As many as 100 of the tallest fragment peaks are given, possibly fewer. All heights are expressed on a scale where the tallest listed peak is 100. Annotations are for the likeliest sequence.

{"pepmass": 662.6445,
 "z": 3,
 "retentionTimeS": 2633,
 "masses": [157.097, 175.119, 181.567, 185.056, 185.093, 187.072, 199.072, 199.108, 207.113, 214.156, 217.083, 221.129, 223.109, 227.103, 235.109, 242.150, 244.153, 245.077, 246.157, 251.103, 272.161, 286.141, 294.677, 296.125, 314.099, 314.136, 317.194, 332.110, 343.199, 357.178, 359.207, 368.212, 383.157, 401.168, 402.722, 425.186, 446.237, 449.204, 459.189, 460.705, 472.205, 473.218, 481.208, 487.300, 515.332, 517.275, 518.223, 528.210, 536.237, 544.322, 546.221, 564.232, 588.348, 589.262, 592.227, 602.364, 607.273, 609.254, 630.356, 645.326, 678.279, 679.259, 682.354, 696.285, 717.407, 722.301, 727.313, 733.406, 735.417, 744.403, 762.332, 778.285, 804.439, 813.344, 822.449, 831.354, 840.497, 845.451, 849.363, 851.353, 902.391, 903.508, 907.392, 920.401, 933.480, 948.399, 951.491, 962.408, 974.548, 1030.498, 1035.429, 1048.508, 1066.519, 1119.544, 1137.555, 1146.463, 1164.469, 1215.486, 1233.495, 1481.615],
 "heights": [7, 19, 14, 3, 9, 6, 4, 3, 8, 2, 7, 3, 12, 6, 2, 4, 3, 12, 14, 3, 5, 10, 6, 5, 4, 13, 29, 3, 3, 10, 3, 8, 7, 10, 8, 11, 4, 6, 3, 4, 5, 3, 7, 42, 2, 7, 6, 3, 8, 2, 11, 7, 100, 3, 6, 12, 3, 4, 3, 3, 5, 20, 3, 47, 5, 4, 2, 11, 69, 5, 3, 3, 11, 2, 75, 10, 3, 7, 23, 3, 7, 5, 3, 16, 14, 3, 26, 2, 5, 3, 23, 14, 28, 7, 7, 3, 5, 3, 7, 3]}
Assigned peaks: 175.119 is y1 +R, 246.157 is y2 +A, 317.194 is y3 +A, 487.300 is y4 +K(ac), 244.153 is y4++, 588.348 is y5 +T, 294.677 is y5++, 735.417 is y6 +F, 368.212 is y6++, 822.449 is y7 +S, 951.491 is y8 +E, 1066.519 is y9 +D, 1137.555 is y10 +A, 185.093 is b2 +SP, 314.136 is b3 +E, 401.168 is b4 +S, 564.232 is b5 +Y, 679.259 is b6 +D, 849.363 is b7 +K(ac), 425.186 is b7++, 920.401 is b8 +A, 460.705 is b8++, 1035.429 is b9 +D, 518.223 is b9++, 1164.469 is b10 +E, 717.407 is y6-H2O, 359.207 is y6-H2O++, 804.439 is y7-H2O, 402.722 is y7-H2O++, 933.480 is y8-H2O, 1048.508 is y9-H2O, 1119.544 is y10-H2O, 645.326 is y11-H2O++, 296.125 is b3-H2O, 383.157 is b4-H2O, 546.221 is b5-H2O, 831.354 is b7-H2O, 902.391 is b8-H2O, 1146.463 is b10-H2O, 1233.495 is b11-H2O, 1481.615 is b13-H2O, 157.097 is a2, 286.141 is a3, 536.237 is a5, 187.072 is internal AD, 199.072 is internal ES-H2O, 199.108 is internal PE-CO, 207.113 is internal SF-CO, 214.156 is internal K(ac)A-CO, 217.083 is internal ES, 223.109 is internal SY-CO, 227.103 is internal PE, 235.109 is internal SF, 242.150 is internal K(ac)A, 245.077 is internal DE, 251.103 is internal SY, 272.161 is internal TK(ac), 314.099 is internal DES-H2O, 332.110 is internal DES, 343.199 is internal TK(ac)A, 357.178 is internal DK(ac)A, 449.204 is internal YDK(ac), 472.205 is internal DK(ac)AD, 592.227 is internal PESYD, 762.332 is internal PESYDK(ac)
Peptide matches:
  SPESYDK(ac)ADESFTK(ac)AAR, fairly high, 90%
Mods: acetylation on K7 and acetylation on K14; Elemental formula: C85H128N22O33; Monoisotopic mass: 1984.9014 Da; Intensity explained: 81%; Backbone bonds with an ion: 15 of 16; Species: Saccharomyces cerevisiae; Precursor neutral mass: 1984.912 Da; Order not fixed by the main ion series: S1-P2

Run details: Sample organism: Saccharomyces cerevisiae. Sample conditions: material: cells; medium: medium lacking leucine and uracil. Cleavage enzyme: trypsin. Acquisition: HCD on Orbitrap Eclipse.